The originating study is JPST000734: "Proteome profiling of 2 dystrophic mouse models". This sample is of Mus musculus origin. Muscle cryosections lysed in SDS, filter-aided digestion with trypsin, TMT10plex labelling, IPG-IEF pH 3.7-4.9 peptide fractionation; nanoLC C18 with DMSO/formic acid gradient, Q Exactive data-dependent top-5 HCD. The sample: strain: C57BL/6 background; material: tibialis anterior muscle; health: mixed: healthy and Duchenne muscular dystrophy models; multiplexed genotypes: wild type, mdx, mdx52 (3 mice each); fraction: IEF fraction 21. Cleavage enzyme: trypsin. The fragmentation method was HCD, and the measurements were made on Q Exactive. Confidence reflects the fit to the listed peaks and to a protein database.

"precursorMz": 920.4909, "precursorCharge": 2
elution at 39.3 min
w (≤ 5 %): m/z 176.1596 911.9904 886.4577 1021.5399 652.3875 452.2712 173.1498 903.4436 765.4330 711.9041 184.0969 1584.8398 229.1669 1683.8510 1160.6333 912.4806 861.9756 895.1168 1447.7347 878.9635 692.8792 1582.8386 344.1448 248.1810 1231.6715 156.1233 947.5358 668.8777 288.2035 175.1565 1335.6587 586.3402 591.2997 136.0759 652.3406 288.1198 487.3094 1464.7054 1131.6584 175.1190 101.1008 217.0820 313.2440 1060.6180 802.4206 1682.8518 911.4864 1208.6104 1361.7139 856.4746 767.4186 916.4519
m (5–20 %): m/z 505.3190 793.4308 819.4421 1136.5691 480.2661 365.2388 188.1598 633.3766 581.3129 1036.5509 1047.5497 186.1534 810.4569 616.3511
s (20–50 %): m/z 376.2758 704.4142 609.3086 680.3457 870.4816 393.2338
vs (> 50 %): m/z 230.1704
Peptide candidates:
#1 (+229.16)-YSEALK(+100.02)DAQEK(+229.16) | 90%
Mods: a TMT 6/10/11-plex tag on the N-terminus, succinylation on K6 and a TMT 6/10/11-plex tag on K11
Molecular formula: C75[13C]8H132N16[15N]2O28
Precursor error: +0.3 ppm
Cleavages seen: 10 of 10
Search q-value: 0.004
Peak labels: 136.08 Imm-Y | 217.08 internal SE | 230.17 intact tag | 288.12 internal SEA | 344.14 internal K(+100.02)D | 365.24 a1 | 376.28 y1 | 393.23 b1 | 452.27 a2 | 480.27 b2 | 487.31 y2-H2O | 505.32 y2 | 581.31 a3 | 591.30 b3-H2O | 609.31 b3 | 633.38 y3 | 680.35 b4 | 704.41 y4 | 765.43 a5 | 793.43 b5 | 802.42 y5-NH3 | 819.44 y5 | 911.49 precursor-H2O++ | 1021.54 b6 | 1047.55 y6 | 1136.57 b7 | 1160.63 y7 | 1231.67 y8 | 1335.66 b9 | 1464.71 b10